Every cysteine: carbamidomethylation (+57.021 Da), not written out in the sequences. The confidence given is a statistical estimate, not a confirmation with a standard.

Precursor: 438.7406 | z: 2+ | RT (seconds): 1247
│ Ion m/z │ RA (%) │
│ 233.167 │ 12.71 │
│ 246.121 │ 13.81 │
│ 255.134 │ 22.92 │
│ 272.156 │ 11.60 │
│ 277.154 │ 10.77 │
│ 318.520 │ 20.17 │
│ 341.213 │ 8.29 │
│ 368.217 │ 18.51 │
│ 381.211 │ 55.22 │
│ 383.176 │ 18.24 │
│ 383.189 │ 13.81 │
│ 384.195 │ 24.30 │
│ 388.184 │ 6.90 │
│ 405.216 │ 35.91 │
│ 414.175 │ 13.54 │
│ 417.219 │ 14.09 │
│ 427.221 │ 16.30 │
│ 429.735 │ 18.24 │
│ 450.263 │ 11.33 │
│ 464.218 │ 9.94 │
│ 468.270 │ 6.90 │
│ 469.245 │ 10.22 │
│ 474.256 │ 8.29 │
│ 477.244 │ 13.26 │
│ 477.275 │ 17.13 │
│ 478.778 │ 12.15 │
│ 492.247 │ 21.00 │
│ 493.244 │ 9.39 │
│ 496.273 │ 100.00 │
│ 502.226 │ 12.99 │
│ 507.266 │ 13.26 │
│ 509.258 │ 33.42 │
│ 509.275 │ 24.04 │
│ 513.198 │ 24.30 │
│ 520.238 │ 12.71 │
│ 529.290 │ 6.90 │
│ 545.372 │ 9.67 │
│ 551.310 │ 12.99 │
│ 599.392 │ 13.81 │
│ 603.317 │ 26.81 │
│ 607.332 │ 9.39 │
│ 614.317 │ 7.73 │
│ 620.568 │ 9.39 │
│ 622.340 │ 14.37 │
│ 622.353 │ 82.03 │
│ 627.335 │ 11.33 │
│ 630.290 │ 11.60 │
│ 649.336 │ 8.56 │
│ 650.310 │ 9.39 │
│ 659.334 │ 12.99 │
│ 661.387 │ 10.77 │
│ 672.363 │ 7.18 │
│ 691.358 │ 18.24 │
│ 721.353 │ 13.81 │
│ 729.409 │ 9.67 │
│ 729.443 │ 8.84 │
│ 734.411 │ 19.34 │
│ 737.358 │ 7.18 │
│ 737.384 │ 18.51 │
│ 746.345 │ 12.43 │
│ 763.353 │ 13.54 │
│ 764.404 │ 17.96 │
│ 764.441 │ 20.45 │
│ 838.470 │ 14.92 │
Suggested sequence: [+26.0157]-LDLQYAK (prob. 90%)
Monoisotopic mass: 875.4753 Da | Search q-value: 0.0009 | From protein: Plectin (PLEC, Q15149) | Protein positions: 734-740 | Organism: Homo sapiens | Measured neutral mass: 875.467 Da
Annotation:
381.211 y3 +YAK
509.275 y4 +Q
622.353 y5 +L
737.384 y6 +D
255.134 b2 +[+26.0157]-LD
368.217 b3 +L
496.273 b4 +Q
659.334 b5 +Y
492.247 y4-NH3
429.735 precursor-H2O++
520.238 int(DLQY)

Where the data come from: Sampled organism(s): Homo sapiens. Recorded for this sample: strain: HIEC-6; treatment: control IgG pull-down; extract: immunoprecipitation. Enzyme: trypsin. Analysis was carried out on Bruker Daltonics timsTOF series.